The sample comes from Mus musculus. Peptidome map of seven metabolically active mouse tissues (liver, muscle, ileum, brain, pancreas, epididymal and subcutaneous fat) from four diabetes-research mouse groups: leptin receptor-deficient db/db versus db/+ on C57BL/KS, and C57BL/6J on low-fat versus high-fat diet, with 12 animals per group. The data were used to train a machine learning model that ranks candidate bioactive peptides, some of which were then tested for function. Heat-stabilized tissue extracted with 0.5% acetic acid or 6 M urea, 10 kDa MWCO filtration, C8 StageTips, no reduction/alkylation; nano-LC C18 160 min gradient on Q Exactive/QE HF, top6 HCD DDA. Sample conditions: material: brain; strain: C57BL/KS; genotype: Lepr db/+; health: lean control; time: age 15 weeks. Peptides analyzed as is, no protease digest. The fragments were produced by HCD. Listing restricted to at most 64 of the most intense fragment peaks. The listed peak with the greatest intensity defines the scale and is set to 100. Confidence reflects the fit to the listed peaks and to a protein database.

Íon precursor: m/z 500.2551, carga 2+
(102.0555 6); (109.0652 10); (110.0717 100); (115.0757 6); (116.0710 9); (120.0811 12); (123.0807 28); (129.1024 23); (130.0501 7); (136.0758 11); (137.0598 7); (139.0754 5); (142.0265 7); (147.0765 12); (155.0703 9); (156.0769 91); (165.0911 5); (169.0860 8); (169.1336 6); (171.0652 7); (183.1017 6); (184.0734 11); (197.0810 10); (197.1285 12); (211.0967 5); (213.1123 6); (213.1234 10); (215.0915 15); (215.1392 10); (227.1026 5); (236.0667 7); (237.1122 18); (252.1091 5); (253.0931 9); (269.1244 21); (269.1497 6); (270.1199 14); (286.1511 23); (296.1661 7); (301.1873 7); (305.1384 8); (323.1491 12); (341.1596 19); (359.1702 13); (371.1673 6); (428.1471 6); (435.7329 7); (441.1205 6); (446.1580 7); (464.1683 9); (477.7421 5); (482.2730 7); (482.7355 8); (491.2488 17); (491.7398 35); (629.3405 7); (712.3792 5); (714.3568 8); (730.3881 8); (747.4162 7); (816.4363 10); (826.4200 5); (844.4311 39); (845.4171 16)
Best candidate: ERPVFTNH
Probability: 99%
Molecular formula: C44H66N14O13
Precursor error: +2.3 ppm
Bonds covered: 6 of 7
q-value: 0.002
Protein match: Neuroendocrine convertase 2 (Pcsk2, P21661)
Measured neutral mass: 998.496 Da
Ions assigned:
(102.0555 6) <a1>; (109.0652 10) <?>; (110.0717 100) <immonium H>; (115.0757 6) <?>; (116.0710 9) <?>; (120.0811 12) <immonium F>; (123.0807 28) <?>; (129.1024 23) <?>; (130.0501 7) <?>; (136.0758 11) <?>; (137.0598 7) <?>; (139.0754 5) <?>; (142.0265 7) <?>; (147.0765 12) <?>; (155.0703 9) <?>; (156.0769 91) <y1>; (165.0911 5) <?>; (169.0860 8) <?>; (169.1336 6) <PV-CO internal>; (171.0652 7) <?>; (183.1017 6) <?>; (184.0734 11) <?>; (197.0810 10) <?>; (197.1285 12) <PV internal>; (211.0967 5) <?>; (213.1123 6) <?>; (213.1234 10) <?>; (215.0915 15) <?>; (215.1392 10) <?>; (227.1026 5) <?>; (236.0667 7) <?>; (237.1122 18) <?>; (252.1091 5) <y2-H2O>; (253.0931 9) <y2-NH3>; (269.1244 21) <b2-NH3>; (269.1497 6) <?>; (270.1199 14) <y2>; (286.1511 23) <b2>; (296.1661 7) <?>; (301.1873 7) <?>; (305.1384 8) <?>; (323.1491 12) <?>; (341.1596 19) <?>; (359.1702 13) <?>; (371.1673 6) <y3>; (428.1471 6) <?>; (435.7329 7) <y7^2>; (441.1205 6) <?>; (446.1580 7) <?>; (464.1683 9) <?>; (477.7421 5) <?>; (482.2730 7) <b4>; (482.7355 8) <?>; (491.2488 17) <precursor-H2O^2>; (491.7398 35) <precursor-NH3^2>; (629.3405 7) <b5>; (712.3792 5) <b6-H2O>; (714.3568 8) <y6>; (730.3881 8) <b6>; (747.4162 7) <?>; (816.4363 10) <a7>; (826.4200 5) <b7-H2O>; (844.4311 39) <b7>; (845.4171 16) <?>